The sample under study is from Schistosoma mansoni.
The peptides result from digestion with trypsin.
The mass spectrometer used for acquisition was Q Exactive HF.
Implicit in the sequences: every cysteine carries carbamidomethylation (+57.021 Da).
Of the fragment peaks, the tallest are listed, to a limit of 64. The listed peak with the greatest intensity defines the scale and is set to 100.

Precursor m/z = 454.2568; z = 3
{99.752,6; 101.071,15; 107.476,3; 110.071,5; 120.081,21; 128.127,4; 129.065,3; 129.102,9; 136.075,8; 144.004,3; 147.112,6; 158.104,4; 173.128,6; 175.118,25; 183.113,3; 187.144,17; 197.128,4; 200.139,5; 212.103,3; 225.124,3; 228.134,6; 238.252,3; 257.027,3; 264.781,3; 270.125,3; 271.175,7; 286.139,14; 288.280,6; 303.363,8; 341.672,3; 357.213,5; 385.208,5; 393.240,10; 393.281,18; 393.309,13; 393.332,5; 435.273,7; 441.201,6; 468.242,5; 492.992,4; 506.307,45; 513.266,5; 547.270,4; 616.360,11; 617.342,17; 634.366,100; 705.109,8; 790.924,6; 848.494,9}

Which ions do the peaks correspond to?
ion	m/z
y1	175.118
y3	435.273
y4	506.307
y5	634.366
y7	848.494
b3	286.139
b4	385.208
b5	513.266
y2-17	271.175
y5-17	617.342
a4	357.213
internal VQ-28	200.139
internal VQ	228.134
imm(Q)	101.071
imm(F)	120.081

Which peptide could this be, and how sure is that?
LGDVQTLQAFIR
Reliability: very high
Other possibilities: n/a

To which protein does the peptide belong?
Spectrin alpha chain (A0A5K4F8H0), residues 1492 to 1503.

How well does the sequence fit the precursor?
Using the theoretical m/z of 454.2576, one obtains an error of -1.8 ppm.

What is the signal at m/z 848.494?
m/z 848.494: y7, the last 7 residues (TLQAFIR), charge 1+.